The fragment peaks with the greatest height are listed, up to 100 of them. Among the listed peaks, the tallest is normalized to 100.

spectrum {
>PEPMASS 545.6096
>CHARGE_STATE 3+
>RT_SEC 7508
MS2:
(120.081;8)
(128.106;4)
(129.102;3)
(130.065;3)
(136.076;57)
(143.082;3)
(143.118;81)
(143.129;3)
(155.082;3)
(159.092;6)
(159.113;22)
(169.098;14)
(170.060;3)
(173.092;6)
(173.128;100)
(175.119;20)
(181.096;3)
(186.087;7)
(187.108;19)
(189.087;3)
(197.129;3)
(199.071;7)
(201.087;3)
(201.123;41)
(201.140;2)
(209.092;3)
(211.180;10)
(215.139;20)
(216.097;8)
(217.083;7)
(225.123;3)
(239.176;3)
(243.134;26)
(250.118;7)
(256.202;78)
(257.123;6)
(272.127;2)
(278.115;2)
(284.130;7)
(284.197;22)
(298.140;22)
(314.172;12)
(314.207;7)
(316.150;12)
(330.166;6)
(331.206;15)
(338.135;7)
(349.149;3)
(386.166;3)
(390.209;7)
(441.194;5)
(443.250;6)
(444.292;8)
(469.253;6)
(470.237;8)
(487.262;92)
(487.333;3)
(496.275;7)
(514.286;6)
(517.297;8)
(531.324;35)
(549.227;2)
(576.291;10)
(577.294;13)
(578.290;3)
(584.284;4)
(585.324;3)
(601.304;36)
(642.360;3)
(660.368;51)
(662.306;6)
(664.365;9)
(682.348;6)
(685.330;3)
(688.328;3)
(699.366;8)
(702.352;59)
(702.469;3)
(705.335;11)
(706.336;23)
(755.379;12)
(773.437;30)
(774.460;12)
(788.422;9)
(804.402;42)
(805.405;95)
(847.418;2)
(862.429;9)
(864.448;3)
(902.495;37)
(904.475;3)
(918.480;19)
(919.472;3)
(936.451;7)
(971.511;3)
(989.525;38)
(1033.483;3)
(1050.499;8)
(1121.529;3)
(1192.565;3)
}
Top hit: SIIEAANYATNPTNR - 0.99
Chemical formula: C69H111N21O25
Calculated mass: 1633.8060 Da
Precursor mass error: +0.6 ppm
Explained intensity: 36%
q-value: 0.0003
Neutral mass: 1633.807 Da
Labelled peaks: 175.119 y1 | 390.209 y3 | 487.262 y4 | 601.304 y5 | 702.352 y6 | 936.451 y8 | 1050.499 y9 | 1121.529 y10 | 1192.565 y11 | 201.123 b2 | 314.207 b3 | 443.250 b4 | 514.286 b5 | 585.324 b6 | 699.366 b7 | 862.429 b8 | 469.253 y4-H2O | 470.237 y4-NH3 | 584.284 y5-NH3 | 685.330 y6-NH3 | 755.379 y7-H2O | 496.275 b5-H2O | 173.128 a2 | 257.123 internal-AAN | 314.172 internal-IEA | 349.149 internal-ANY | 386.166 internal-EAAN | 136.076 imm(Y)
Likely interfering peptide: VSELESLGVR/2 at m/z 544.80, with 187.108 b2 | 316.150 b3 | 331.206 y3 | 444.292 y4 | 531.324 y5 | 660.368 y6 | 902.495 y8 | 989.525 y9

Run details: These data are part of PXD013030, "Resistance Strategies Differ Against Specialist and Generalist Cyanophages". Protease: trypsin. Tandem mass spectra were obtained on Q Exactive by means of HCD fragmentation.